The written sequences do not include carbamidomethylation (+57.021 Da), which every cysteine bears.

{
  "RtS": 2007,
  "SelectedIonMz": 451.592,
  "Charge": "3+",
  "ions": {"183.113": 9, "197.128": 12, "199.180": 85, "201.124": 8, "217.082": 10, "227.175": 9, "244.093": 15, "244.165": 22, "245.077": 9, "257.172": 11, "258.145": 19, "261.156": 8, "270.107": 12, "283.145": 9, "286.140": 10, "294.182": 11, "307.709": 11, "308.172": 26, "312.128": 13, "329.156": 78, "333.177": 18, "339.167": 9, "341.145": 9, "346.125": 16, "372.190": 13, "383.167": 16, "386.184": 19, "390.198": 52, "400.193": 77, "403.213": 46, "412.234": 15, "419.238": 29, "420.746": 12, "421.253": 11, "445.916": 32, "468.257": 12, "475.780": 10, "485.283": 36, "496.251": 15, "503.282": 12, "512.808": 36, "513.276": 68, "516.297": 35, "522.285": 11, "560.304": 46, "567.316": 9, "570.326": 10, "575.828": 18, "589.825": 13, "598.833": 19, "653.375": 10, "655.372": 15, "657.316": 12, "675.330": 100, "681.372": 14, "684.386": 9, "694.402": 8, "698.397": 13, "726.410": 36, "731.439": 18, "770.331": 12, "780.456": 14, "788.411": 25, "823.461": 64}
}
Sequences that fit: {"RGDALPARLPMR": 0.99}
Mods: none
Chemical formula: C57H101N21O15S
Intensity explained: 50%
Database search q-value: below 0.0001
Source protein: Ankyrin repeat protein (LMXM_05_0640, E9AKH0)
Residues: 924-935
Stretches of unproven order: P6-A7, P10-M11
Assignments: b3 at 329.156 | b4 at 400.193 | b5 at 513.276 | y7-NH3 at 823.461 | y3 at 403.213 | a5 at 485.283 | y9(2+) at 512.808 | y6-NH3 at 726.410 | y4 at 516.297 | precursor-NH3(3+) at 445.916 | b8(2+) at 419.238 | y11(2+) at 598.833 | y3-NH3 at 386.184 | b4-NH3 at 383.167 | b5-NH3 at 496.251 | y5-NH3 at 655.372 | y7-NH3(2+) at 412.234 | int. GDA at 244.093 | b7 at 681.372 | b11(2+) at 589.825 | b3-NH3 at 312.128 | y7(2+) at 420.746 | y10(2+) at 570.326 | a7 at 653.375 | b9(2+) at 475.780
Another precursor seems to contribute: LIDGLGGEK, charge 2, m/z 451.25; its peaks: b2 at 227.175 | y3 at 333.177 | y4 at 390.198 | y5 at 503.282 | y6 at 560.304 | y7 at 675.330 | y8 at 788.411

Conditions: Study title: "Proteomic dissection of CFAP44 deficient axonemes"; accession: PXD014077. Organism of origin: Leishmania mexicana MHOM/GT/2001/U1103. Sample details: strain: MHOM/GT/2001/U1103 Cas9 T7; material: flagellar skeletons (axonemes) of promastigotes; genotype: parental (Cas9 T7); extract: detergent- and salt-insoluble flagellar skeleton fraction. For digestion, trypsin was used. Spectra were recorded on Q Exactive using HCD fragmentation.